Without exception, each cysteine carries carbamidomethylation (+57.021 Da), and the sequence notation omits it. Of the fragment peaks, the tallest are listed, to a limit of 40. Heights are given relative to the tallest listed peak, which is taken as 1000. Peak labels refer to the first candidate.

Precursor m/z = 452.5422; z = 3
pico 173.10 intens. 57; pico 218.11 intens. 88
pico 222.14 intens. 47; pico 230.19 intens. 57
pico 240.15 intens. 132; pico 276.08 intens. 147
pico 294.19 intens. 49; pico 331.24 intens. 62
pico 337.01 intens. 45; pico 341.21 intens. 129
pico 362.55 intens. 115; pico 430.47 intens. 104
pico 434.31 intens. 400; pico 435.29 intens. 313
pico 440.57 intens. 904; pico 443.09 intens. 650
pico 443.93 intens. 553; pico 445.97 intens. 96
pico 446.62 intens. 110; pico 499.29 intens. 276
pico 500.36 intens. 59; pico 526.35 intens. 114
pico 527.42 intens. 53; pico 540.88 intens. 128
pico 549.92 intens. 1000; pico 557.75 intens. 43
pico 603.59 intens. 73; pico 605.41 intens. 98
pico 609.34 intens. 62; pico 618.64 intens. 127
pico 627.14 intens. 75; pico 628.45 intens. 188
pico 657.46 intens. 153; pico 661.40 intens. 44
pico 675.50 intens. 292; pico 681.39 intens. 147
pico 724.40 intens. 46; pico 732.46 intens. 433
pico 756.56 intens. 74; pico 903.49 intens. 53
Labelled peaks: 218.11 y3++ +CKK | 276.08 y4++ +D | 681.39 y5 +M | 499.29 y9++ | 549.92 y10++ +T | 675.50 b7 | 240.15 b2-H2O | 526.35 b6-H2O | 903.49 b9-H2O | 230.19 a2 | 331.24 a3 | 341.21 b3-H2O or y5++ | 446.62 prec-H2O+++ | 527.42 b6-H2O isotope
Candidates: {"EKTGAGMMDCKK": 0.99}
Modifications: only the fixed ones; Chemical formula: C53H94N16O19S3; Calculated mass: 1354.6043 Da; Intensity explained: 35%; Cleavages seen: 5 of 11; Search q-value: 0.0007; From protein: Elongation factor Ts (tsf, A6QGF7); Precursor neutral mass: 1354.605 Da

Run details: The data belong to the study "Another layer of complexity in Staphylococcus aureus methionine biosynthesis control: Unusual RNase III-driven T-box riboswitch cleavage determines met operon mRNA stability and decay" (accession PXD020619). Derived from Staphylococcus aureus subsp. aureus str. Newman. The sample: strain: Newman; material: cells; medium: chemically defined medium without methionine; treatment: methionine addition after methionine deprivation; dose: 10 mM methionine. The enzyme used for digestion was trypsin. MS2 resolution: low (0.5 m/z tolerance).